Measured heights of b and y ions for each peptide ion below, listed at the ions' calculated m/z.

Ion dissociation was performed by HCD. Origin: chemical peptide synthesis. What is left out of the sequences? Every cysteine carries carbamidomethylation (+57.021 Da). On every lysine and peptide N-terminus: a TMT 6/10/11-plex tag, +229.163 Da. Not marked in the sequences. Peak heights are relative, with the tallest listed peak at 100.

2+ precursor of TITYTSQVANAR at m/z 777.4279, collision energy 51
```
175.12 : 75 y1;
246.16 : 12 y2;
331.22 : 100 b1;
360.20 : 10 y3;
431.24 : 9 y4;
444.30 : 50 b2;
530.30 : 6 y5;
545.35 : 69 b3;
708.41 : 25 b4;
745.40 : 5 y7;
809.46 : 13 b5;
896.49 : 5 b6;
1024.55 : 4 b7
```

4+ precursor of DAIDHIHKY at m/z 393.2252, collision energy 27
```
182.08 : 8 y1;
309.52 : 5 y5³⁺;
338.70 : 8 y3²⁺;
344.52 : 10 b7³⁺;
345.20 : 35 b1;
347.86 : 4 y6³⁺;
391.21 : 18 b5²⁺;
395.24 : 8 y4²⁺;
416.23 : 100 b2;
447.75 : 6 b6²⁺;
463.61 : 12 b8³⁺;
463.77 : 19 y5²⁺;
516.28 : 4 b7²⁺;
521.29 : 57 y6²⁺;
529.32 : 12 b3;
539.34 : 35 y2;
577.83 : 3 y7²⁺;
644.35 : 24 b4;
676.40 : 43 y3;
781.40 : 8 b5;
789.48 : 12 y4;
894.49 : 4 b6
```

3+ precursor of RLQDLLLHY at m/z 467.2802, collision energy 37
```
182.08 : 6 y1;
314.21 : 2 b3²⁺;
319.14 : 16 y2;
371.72 : 100 b4²⁺;
386.27 : 2 b1;
428.27 : 67 b5²⁺;
432.22 : 1 y3;
484.81 : 100 b6²⁺;
499.36 : 3 b2;
541.35 : 34 b7²⁺;
545.31 : 1 y4;
742.44 : 17 b4;
855.52 : 21 b5;
968.61 : 27 b6;
1081.69 : 4 b7
```

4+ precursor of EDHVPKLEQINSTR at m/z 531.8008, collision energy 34
```
175.12 : 6 y1;
306.15 : 57 b3²⁺;
355.69 : 12 b4²⁺;
359.21 : 2 b1;
363.20 : 3 y3;
388.90 : 3 b6³⁺;
426.59 : 2 b7³⁺;
469.61 : 4 b8³⁺;
472.28 : 12 y10³⁺;
474.24 : 19 b2;
477.24 : 10 y4;
505.30 : 2 y11³⁺;
512.29 : 7 b9³⁺;
549.99 : 1 b10³⁺;
582.84 : 1 b6²⁺;
590.33 : 7 y5;
611.30 : 46 b3;
659.39 : 4 y9²⁺;
703.91 : 2 b8²⁺;
707.91 : 100 y10²⁺;
710.37 : 8 b4;
718.38 : 9 y6;
757.45 : 2 y11²⁺;
767.94 : 2 b9²⁺;
847.43 : 3 y7;
960.51 : 1 y8
```

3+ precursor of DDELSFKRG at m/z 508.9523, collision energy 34
```
232.14 : 3 y2;
295.20 : 4 y3²⁺;
345.20 : 24 b1;
368.74 : 5 y4²⁺;
412.25 : 9 y5²⁺;
460.22 : 75 b2;
468.80 : 89 y6²⁺;
533.32 : 100 y7²⁺;
589.27 : 76 b3;
590.83 : 45 y8²⁺;
647.36 : 18 b7²⁺;
702.35 : 24 b4;
789.38 : 11 b5
```

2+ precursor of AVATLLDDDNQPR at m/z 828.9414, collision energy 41
```
175.12 : 15 y1;
272.17 : 40 y2;
301.21 : 100 b1;
400.23 : 5 y3;
400.28 : 52 b2;
471.31 : 33 b3;
514.27 : 72 y4;
572.36 : 32 b4;
629.30 : 26 y5;
685.44 : 18 b5;
744.33 : 21 y6;
798.53 : 4 b6;
859.35 : 4 y7;
913.56 : 4 b7;
972.44 : 3 y8;
1028.58 : 2 b8;
1085.52 : 3 y9;
1143.61 : 3 b9;
1186.57 : 3 y10;
1257.61 : 4 y11;
1356.68 : 1 y12
```

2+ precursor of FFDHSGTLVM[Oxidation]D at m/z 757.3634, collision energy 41
```
281.08 : 13 y2;
377.24 : 8 b1;
380.15 : 1 y3;
432.22 : 18 b5²⁺;
460.73 : 19 b6²⁺;
493.23 : 16 y4;
511.25 : 14 b7²⁺;
524.31 : 8 b2;
567.79 : 2 b8²⁺;
639.33 : 100 b3;
776.39 : 17 b4;
863.42 : 6 b5;
920.45 : 5 b6;
1021.49 : 5 b7;
1134.58 : 2 b8
```